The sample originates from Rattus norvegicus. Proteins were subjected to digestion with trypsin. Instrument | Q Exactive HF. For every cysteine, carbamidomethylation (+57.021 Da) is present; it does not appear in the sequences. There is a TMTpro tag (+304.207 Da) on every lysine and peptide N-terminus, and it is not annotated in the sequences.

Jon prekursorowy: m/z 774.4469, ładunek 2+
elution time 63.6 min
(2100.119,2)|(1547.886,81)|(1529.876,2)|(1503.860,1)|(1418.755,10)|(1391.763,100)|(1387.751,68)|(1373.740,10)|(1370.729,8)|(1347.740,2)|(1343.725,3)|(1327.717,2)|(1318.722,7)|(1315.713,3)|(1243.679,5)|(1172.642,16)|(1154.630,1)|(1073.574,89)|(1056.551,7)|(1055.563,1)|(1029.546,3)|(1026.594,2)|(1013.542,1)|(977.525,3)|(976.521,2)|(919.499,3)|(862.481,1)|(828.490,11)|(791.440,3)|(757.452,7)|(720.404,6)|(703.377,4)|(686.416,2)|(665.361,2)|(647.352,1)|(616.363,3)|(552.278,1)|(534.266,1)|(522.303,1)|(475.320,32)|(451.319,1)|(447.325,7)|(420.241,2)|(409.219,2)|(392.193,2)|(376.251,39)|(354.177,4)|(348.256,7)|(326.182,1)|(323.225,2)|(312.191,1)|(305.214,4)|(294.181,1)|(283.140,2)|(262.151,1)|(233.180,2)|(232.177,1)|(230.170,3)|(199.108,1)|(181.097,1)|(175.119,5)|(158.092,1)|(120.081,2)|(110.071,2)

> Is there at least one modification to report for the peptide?
Modifications to report: none.

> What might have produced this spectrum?
- AVPGGAAPTIFSR	secure, 99%

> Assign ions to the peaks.
120.081 immonium F; 158.092 y1-NH3; 175.119 y1; 181.097 PT-H2O internal; 199.108 PT internal; 262.151 y2; 283.140 PGGA internal; 294.181 PTI-H2O internal; 305.214 cleaved tag; 312.191 PTI internal; 348.256 a1; 354.177 PGGAA internal; 376.251 b1; 392.193 y3-NH3; 409.219 y3; 447.325 a2; 475.320 b2; 522.303 y4; 686.416 b5; 703.377 y6-NH3; 720.404 y6; 757.452 b6; 791.440 y7; 828.490 b7; 862.481 y8; 919.499 y9; 976.521 y10; 1026.594 b9; 1055.563 y11-H2O; 1056.551 y11-NH3; 1073.574 y11; 1154.630 y12-H2O; 1172.642 y12; 1547.886 parent

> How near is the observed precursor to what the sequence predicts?
Theoretical m/z 774.4469; mass error 0.0 ppm.

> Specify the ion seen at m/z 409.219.
The ion at m/z 409.219 is y3, corresponding to the last 3 residues (FSR), charge 1+.

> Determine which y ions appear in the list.
y1, y2, y3, y4, y6, y7, y8, y9, y10, y11 and y12.